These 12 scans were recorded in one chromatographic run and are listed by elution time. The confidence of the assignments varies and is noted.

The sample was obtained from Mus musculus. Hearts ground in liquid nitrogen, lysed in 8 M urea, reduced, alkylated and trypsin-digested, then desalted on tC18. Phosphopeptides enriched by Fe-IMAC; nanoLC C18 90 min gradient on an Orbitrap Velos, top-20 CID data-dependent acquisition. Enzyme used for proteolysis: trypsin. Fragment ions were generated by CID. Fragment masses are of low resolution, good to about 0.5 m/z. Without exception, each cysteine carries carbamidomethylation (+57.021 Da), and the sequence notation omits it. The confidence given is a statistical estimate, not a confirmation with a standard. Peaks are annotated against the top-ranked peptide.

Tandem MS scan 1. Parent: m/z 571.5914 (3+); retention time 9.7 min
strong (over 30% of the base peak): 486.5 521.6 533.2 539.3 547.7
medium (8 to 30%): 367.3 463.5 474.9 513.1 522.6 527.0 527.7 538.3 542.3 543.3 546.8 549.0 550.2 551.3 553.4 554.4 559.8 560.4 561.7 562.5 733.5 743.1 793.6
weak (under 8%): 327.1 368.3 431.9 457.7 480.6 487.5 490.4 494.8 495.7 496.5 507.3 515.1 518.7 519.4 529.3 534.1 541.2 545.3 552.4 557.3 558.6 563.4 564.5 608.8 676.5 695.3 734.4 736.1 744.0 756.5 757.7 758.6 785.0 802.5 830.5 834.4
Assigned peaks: y5 at 562.5, y7 +GG at 676.5, y8 +G at 733.5, y8^2 at 367.3, b6 at 557.3, b11^2 at 547.7, y15-H3PO4^3 at 486.5, p-H3PO4^3 at 539.3, y5 isotope at 563.4
Ranked matches: {"ASSHSSQS(+79.97)QGGGSVTKK": 0.30, "ASS(+79.97)HSSQSQGGGSVTKK": 0.20, "AS(+79.97)SHSSQSQGGGSVTKK": 0.20, "ASSHS(+79.97)SQSQGGGSVTKK": 0.10}
Source protein: Prelamin-A/C (Lmna, P48678)

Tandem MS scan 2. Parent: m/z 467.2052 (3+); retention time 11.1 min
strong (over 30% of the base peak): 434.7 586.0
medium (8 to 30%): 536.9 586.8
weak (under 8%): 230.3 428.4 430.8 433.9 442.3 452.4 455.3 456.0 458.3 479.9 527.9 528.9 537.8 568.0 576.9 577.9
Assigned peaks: y8^2 at 479.9, y10^2 +PD at 586.0, b2 +TK at 230.3, y10-H3PO4^2 at 536.9, y10-H2O^2 at 576.9, p-H3PO4^3 at 434.7
Ranked matches: {"TKPDYSTGHS(+79.97)AR": 0.60, "TKPDYS(+79.97)TGHSAR": 0.15, "TKPDYST(+79.97)GHSAR": 0.05}
Source protein: Ryanodine receptor 2 (Ryr2, E9Q401)

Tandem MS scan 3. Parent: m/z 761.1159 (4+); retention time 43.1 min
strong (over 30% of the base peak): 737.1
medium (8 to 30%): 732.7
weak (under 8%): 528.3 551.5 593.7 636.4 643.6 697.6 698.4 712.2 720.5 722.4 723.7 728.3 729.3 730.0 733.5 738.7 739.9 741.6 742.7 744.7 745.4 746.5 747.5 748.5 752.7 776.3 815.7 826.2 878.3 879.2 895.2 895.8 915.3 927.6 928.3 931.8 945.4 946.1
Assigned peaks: no ion series assigned
Ranked matches: {"(-17.03)-QGHREPVQGEIAHQPLQPTGPSSRES(+79.97)R": 0.25, "(-17.03)-QGHREPVQGEIAHQPLQPTGPSS(+79.97)RESR": 0.25, "(-17.03)-QGHREPVQGEIAHQPLQPTGPS(+79.97)SRESR": 0.25, "(-17.03)-QGHREPVQGEIAHQPLQPT(+79.97)GPSSRESR": 0.10}
Source protein: Histidine-rich calcium-binding protein (Hrc, Q9WVE4)

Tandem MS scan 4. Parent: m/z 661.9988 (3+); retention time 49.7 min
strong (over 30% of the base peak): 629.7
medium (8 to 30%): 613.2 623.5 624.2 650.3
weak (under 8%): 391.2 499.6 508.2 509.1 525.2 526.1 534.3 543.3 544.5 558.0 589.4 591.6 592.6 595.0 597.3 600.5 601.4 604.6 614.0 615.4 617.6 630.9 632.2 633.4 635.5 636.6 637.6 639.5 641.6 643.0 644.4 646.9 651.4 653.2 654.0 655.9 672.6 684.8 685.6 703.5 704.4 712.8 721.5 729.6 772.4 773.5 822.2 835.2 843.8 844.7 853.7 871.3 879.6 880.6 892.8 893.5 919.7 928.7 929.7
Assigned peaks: y6 at 703.5, y11^2 at 650.3, y17^2 at 928.7, y17-H3PO4^2 at 879.6, b12-H3PO4^2 at 592.6, b16-H3PO4^2 at 822.2, p-H3PO4^3 at 629.7, y6 isotope at 704.4
Ranked matches: {"KATEIAASKDVS(+79.97)PSQFPK": 0.95}
Formula: C84H139N22O31P | Calculated monoisotopic mass: 1982.9714 Da | Precursor error: +1.6 ppm | Source protein: Nascent polypeptide-associated complex subunit alpha, muscle-specific form (Naca, P70670) | Order not fixed by the main ion series: A2-A7, S8-S12, P13-K18

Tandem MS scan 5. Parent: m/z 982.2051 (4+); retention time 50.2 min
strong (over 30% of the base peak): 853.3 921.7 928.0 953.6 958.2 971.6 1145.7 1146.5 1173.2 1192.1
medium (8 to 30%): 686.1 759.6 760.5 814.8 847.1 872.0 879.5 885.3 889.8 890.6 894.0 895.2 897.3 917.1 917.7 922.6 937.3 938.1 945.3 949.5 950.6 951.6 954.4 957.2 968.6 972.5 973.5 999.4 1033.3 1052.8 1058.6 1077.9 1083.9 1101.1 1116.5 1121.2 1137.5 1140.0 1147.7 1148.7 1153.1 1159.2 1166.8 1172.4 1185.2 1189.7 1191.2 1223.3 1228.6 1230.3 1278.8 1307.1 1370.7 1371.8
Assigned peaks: y7 at 759.6, y9 +PD at 971.6, y10 +S at 1058.6, y13 +PQS at 1370.7, y20^2 at 1033.3, y23^2 +SPE at 1189.7, b25^2 at 1278.8, b27^3 +PQ at 928.0, y11 or b12-H3PO4 at 1145.7, p-H3PO4^4 at 958.2, y9 isotope at 972.5, y13 isotope at 1371.8
Ranked matches: {"LLQGPAPSS(+79.97)PSKAPHSPESPGHSDNPQSSPDSLEASPR": 0.35, "LLQGPAPSSPSKAPHS(+79.97)PESPGHSDNPQSSPDSLEASPR": 0.15, "LLQGPAPSSPSKAPHSPES(+79.97)PGHSDNPQSSPDSLEASPR": 0.15, "LLQGPAPS(+79.97)SPSKAPHSPESPGHSDNPQSSPDSLEASPR": 0.10}

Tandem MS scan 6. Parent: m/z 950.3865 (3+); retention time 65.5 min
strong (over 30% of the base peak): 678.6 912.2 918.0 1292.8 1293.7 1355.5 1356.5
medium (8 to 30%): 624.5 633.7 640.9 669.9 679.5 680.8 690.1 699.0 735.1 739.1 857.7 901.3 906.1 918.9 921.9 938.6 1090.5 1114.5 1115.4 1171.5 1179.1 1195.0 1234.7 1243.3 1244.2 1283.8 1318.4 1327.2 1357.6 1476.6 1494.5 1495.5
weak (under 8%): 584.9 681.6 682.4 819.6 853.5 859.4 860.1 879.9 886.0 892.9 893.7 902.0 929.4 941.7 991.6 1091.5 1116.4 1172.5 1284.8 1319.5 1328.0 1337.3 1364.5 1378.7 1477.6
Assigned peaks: y10 at 1114.5, y11 +G at 1171.5, y13 +PS at 1355.5, y13^2 at 678.6, y14^2 +L at 735.1, y17^2 +SGT at 857.7, y18^2 +E at 921.9, b11^2 at 640.9, b13 +TL at 1494.5, b24^2 at 1292.8, b12-NH3 at 1364.5, b13-H2O at 1476.6, b13-H3PO4^2 at 699.0, b16-H3PO4^2 at 819.6, b16-H2O^2 at 859.4, b25-H2O^2 at 1327.2, p-H3PO4^3 at 918.0, y10 isotope at 1115.4, y11 isotope at 1172.5, y13 isotope at 1356.5, b13-H2O isotope at 1477.6, b13 isotope at 1495.5
Ranked matches: {"SRTLS(+79.97)QS(+79.97)SESGTLPSGPPGHTMEVSC": 0.10, "SRTLS(+79.97)QSS(+79.97)ESGTLPSGPPGHTMEVSC": 0.10, "S(+79.97)RTLS(+79.97)QSSESGTLPSGPPGHTMEVSC": 0.10, "SRTLSQS(+79.97)S(+79.97)ESGTLPSGPPGHTMEVSC": 0.05}

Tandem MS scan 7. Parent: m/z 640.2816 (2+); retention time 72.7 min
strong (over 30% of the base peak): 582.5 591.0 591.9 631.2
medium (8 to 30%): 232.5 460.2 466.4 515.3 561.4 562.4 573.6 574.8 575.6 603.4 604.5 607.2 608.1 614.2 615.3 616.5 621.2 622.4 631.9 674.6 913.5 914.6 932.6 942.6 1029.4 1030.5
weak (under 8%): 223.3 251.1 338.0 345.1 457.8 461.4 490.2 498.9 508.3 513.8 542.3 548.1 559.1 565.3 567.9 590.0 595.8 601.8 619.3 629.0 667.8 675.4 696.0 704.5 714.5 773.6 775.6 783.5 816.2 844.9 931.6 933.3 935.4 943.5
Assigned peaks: y2 +GR at 232.5, y4 +DL at 460.2, y5 +T at 561.4, y6 +L at 674.6, y7 +T at 775.6, y8 +S(+79.97) at 942.6, y9 +S at 1029.4, y9^2 at 515.3, b2 +SY at 251.1, b8 at 935.4, y9-H3PO4 at 931.6, y9-H3PO4^2 at 466.4, b5-H3PO4 at 508.3, b6-H3PO4 at 621.2, a2 at 223.3, p-H3PO4^2 at 591.0, p-H2O^2 at 631.2, y5 isotope at 562.4, y8 isotope at 943.5
Ranked matches: {"SYSS(+79.97)TLTDLGR": 0.80, "SYSST(+79.97)LTDLGR": 0.10, "SYS(+79.97)STLTDLGR": 0.05}
Source protein: Sorbin and SH3 domain-containing protein 2 (Sorbs2, Q3UTJ2)

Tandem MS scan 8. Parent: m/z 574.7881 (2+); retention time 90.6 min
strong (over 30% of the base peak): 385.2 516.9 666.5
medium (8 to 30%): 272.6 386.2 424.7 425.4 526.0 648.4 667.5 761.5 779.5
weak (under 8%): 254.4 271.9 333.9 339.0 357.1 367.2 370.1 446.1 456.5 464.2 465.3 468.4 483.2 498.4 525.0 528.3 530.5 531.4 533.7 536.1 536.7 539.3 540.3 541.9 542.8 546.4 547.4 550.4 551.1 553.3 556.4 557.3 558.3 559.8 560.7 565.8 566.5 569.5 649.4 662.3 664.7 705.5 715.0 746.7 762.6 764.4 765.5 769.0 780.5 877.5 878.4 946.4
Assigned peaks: y4 at 498.4, y6 +PA at 666.5, y9^2 +SS(+79.97)L at 516.9, b3 +DSS(+79.97) at 370.1, b4 +L at 483.2, b8 at 877.5, y3-H2O at 367.2, y6-H2O at 648.4, y7-H2O at 761.5, y8-H3PO4^2 at 424.7, b6-H3PO4 at 553.3, y3 or b4-H3PO4 at 385.2, y7 or b8-H3PO4 at 779.5, p-H3PO4^2 at 526.0, p-H2O^2 at 565.8, y6 isotope at 667.5, b8 isotope at 878.4
Ranked matches: {"DSS(+79.97)LPALLPR": 0.80, "DS(+79.97)SLPALLPR": 0.15}
Source protein: Proline rich basic protein 1 (Prob1, A0A087WR45)

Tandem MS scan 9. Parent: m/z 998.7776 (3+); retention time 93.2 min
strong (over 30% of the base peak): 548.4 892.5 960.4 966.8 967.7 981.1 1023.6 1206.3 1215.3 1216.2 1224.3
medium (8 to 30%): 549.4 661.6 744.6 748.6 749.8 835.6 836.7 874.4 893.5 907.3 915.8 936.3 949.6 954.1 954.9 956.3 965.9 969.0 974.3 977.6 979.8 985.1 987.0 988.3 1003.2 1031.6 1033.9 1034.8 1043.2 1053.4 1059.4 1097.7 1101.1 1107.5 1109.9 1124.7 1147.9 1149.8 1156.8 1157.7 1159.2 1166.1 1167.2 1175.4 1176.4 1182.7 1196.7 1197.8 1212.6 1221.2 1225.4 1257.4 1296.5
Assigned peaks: y4 at 548.4, y5 +I at 661.6, y6 +S at 748.6, y7 +S at 835.6, y8 +G at 892.5, y9 +M at 1023.6, y10 +T at 1124.7, y12 +DG at 1296.5, y18^2 at 981.1, y21^2 +TYS at 1156.8, y22^2 +E at 1221.2, b23^2 at 1224.3, b14-H3PO4^2 at 744.6, b19-H3PO4^2 at 1003.2, b20-H3PO4^2 at 1031.6, b23-H2O^2 at 1215.3, b17^2 or b9-H3PO4 at 936.3, y4 isotope at 549.4, y7 isotope at 836.7, y8 isotope at 893.5
Ranked matches: {"S(+79.97)LDSAETYSQHAQSLDGTMGSSIPLYR": 0.55, "SLDS(+79.97)AETYSQHAQSLDGTMGSSIPLYR": 0.30, "SLDSAET(+79.97)YSQHAQSLDGTMGSSIPLYR": 0.05, "SLDSAETYS(+79.97)QHAQSLDGTMGSSIPLYR": 0.05}
Source protein: Sorbin and SH3 domain-containing protein 2 (Sorbs2, Q3UTJ2)

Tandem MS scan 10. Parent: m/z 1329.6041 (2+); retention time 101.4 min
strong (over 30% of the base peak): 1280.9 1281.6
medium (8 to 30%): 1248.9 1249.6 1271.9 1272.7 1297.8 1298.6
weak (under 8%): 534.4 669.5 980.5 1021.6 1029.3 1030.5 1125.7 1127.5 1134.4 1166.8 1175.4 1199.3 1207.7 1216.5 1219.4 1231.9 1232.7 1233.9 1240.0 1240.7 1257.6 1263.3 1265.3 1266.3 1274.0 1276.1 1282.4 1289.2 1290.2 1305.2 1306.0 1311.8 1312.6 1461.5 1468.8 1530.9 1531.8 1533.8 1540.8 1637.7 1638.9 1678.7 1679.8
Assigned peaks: y8 at 1021.6, y10 +FE at 1297.8, b7-H3PO4 at 669.5, b10-H3PO4 at 1029.3, p-H3PO4^2 at 1280.9
Ranked matches: {"RIEGGSS(+79.97)NVFSM(+15.99)FEQTQIQEFK": 0.50, "RIEGGS(+79.97)SNVFSM(+15.99)FEQTQIQEFK": 0.40}

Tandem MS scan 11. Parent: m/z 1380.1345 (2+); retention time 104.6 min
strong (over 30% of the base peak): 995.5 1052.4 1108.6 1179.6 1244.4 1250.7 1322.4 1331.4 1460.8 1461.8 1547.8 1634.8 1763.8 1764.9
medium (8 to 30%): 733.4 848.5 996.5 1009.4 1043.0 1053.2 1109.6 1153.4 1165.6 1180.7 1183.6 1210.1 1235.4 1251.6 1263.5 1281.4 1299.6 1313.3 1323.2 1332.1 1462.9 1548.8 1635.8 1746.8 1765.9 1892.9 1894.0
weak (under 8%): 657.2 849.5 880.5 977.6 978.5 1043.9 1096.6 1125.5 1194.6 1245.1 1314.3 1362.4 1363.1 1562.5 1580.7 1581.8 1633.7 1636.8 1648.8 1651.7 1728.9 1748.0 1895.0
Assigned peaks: y6 at 733.4, y7 +D at 848.5, y8 +F at 995.5, y9 +I at 1108.6, y10 +A at 1179.6, y11 +A at 1250.7, y13 +PI at 1460.8, y14 +S at 1547.8, y15 +S at 1634.8, y16 +E at 1763.8, y17 +E at 1892.9, y19^2 +PL at 1052.4, y21^2 +SD at 1153.4, b6 at 657.2, b9 +PLE at 996.5, b10 +E at 1125.5, b12 +SS at 1299.6, b15 +PIA at 1580.7, b16 +A at 1651.7, y8-H2O at 977.6, y23-H3PO4^2 at 1244.4, b11-H2O at 1194.6, b16-H2O at 1633.7, b17-H2O at 1746.8, p-H3PO4^2 at 1331.4, y7 isotope at 849.5, y9 isotope at 1109.6, y10 isotope at 1180.7, y11 isotope at 1251.6, y13 isotope at 1461.8, y14 isotope at 1548.8, b15 isotope at 1581.8, y15 isotope at 1635.8, b17-H2O isotope at 1748.0, y17 isotope at 1894.0
Ranked matches: {"SSS(+79.97)LSDPLEESSPIAAIFDTENLEK": 0.50, "SS(+79.97)SLSDPLEESSPIAAIFDTENLEK": 0.25, "SSSLS(+79.97)DPLEESSPIAAIFDTENLEK": 0.20}
Source protein: Desmoplakin (Dsp, E9Q557)

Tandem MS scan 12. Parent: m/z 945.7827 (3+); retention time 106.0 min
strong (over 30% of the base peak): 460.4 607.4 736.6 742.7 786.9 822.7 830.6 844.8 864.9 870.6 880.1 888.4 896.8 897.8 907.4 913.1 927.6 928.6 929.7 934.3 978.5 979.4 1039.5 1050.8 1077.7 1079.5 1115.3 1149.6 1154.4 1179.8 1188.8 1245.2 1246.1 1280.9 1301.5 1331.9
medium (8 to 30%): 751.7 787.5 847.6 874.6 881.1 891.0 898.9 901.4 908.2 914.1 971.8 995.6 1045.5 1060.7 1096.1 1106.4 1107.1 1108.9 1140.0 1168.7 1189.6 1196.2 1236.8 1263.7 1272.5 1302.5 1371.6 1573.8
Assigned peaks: y4 at 460.4, y5 +F at 607.4, y6 +E at 736.6, y8 +NQ at 978.5, y9 +V at 1077.7, y11 +DA at 1263.7, b10 at 1039.5, b11 +D at 1154.4, b12 +F at 1301.5, b14^2 +SL at 751.7, b15^2 +A at 786.9, b16^2 +D at 844.8, b17^2 +A at 880.1, b20^2 +VNQ at 1050.8, b21^2 +E at 1115.3, b22^2 +F at 1188.8, b23^2 +L at 1245.2, b24^2 +A at 1280.9, y7-NH3 at 847.6, y20-H2O^2 at 1096.1, y8 isotope at 979.4, b12 isotope at 1302.5
Ranked matches: {"APSY(+79.97)GAGELLDFSLADAVNQEFLATR": 0.60, "APS(+79.97)YGAGELLDFSLADAVNQEFLATR": 0.30}
Source protein: Desmin (Des, P31001)